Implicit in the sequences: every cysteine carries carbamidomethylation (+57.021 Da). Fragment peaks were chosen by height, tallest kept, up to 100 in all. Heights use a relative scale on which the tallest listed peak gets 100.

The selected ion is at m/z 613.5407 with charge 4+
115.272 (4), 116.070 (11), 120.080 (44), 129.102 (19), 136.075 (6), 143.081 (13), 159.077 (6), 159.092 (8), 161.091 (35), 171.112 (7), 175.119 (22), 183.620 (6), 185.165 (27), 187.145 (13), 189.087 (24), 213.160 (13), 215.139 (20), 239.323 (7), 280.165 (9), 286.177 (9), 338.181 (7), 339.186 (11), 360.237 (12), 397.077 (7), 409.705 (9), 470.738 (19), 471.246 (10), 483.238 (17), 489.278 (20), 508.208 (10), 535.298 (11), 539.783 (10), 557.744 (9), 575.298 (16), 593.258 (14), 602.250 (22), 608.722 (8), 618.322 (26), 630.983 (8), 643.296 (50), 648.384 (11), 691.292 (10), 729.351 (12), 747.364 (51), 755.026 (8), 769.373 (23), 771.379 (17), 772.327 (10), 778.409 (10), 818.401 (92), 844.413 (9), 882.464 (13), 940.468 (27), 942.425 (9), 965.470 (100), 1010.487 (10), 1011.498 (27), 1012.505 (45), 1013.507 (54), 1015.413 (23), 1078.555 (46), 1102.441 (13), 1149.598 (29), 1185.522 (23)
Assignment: TSNEEGRDAGGEVALFAEEEGKR
Confidence: very strong
Mods: none
Theoretical neutral mass: 2450.1310 Da
Explained intensity: 49%
Protein match: Transcription elongation factor SPT6 (SPT6, S8ESH5)
Order not fixed by the main ion series: T1-S2, N3-E4, G6-E12, G21-K22
Peak annotations:
175.119,y1 +R
360.237,y3 +GK
489.278,y4 +E
618.322,y5 +E
747.364,y6 +E
818.401,y7 +A
409.705,y7(2+)
965.470,y8 +F
483.238,y8(2+)
1078.555,y9 +L
539.783,y9(2+)
1149.598,y10 +A
575.298,y10(2+)
630.983,y18(3+)
1010.487,y19(2+) +E
755.026,y21(3+) +NE
189.087,b2 +TS
602.250,b12(2+)
729.351,y6-H2O
161.091,a2
171.112,int VA
120.080,imm. F

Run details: Material from Toxoplasma gondii ME49 was analysed. The enzyme used for digestion was trypsin. Acquisition instrument: Orbitrap Eclipse.